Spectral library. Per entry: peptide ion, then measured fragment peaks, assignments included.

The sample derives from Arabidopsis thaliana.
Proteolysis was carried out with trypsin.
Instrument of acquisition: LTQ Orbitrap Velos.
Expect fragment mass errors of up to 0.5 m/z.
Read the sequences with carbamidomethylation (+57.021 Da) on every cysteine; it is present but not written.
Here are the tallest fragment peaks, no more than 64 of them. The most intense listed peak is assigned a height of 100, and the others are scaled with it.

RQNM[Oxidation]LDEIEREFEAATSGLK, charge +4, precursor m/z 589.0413
m/z 259.19, intensità 2
m/z 261.05, intensità 2
m/z 273.48, intensità 7
m/z 284.22, intensità 3
m/z 316.17, intensità 3
m/z 317.23, intensità 3 <y3>
m/z 322.78, intensità 4
m/z 330.34, intensità 4 <b5++>
m/z 372.96, intensità 4
m/z 374.00, intensità 4
m/z 379.31, intensità 5
m/z 387.67, intensità 6 <b6++>
m/z 399.39, intensità 6 <b3>
m/z 417.29, intensità 6
m/z 419.22, intensità 6
m/z 433.27, intensità 6
m/z 434.47, intensità 6
m/z 452.40, intensità 15 <b7++>
m/z 453.48, intensità 8
m/z 455.12, intensità 9
m/z 477.67, intensità 8
m/z 500.39, intensità 12
m/z 505.44, intensità 16 <y5>
m/z 508.99, intensità 23 <b8++>
m/z 569.54, intensità 44
m/z 570.45, intensità 35
m/z 571.32, intensità 100
m/z 572.27, intensità 34
m/z 573.53, intensità 24 <b9++>
m/z 576.01, intensità 27
m/z 577.10, intensità 36
m/z 580.09, intensità 49
m/z 629.35, intensità 9 <y7-H2O>
m/z 647.39, intensità 20 <y7>
m/z 648.40, intensità 9 <y7 13C>
m/z 651.07, intensità 15
m/z 660.55, intensità 14 <y12-H2O++>
m/z 669.28, intensità 13 <y12++>
m/z 670.01, intensità 13
m/z 703.50, intensità 10
m/z 709.26, intensità 12
m/z 716.07, intensità 30 <b11++>
m/z 717.05, intensità 12
m/z 726.05, intensità 16 <y13++>
m/z 774.52, intensità 7 <b6>
m/z 776.29, intensità 12 <y8>
m/z 781.37, intensità 13
m/z 782.09, intensità 8
m/z 789.56, intensità 14 <b12++>
m/z 790.62, intensità 17 <y14++>
m/z 839.12, intensità 12 <y15-H2O++>
m/z 848.11, intensità 25 <y15++>
m/z 854.08, intensità 35 <b13++>
m/z 855.12, intensità 12
m/z 889.53, intensità 17 <b14++>
m/z 890.67, intensità 8
m/z 895.95, intensità 6
m/z 903.42, intensità 8 <b7>
m/z 916.55, intensità 4
m/z 925.23, intensità 4 <b15++>
m/z 950.61, intensità 3
m/z 974.98, intensità 4
m/z 1032.43, intensità 2
m/z 1049.34, intensità 2
Assignment confidence: firm, 99%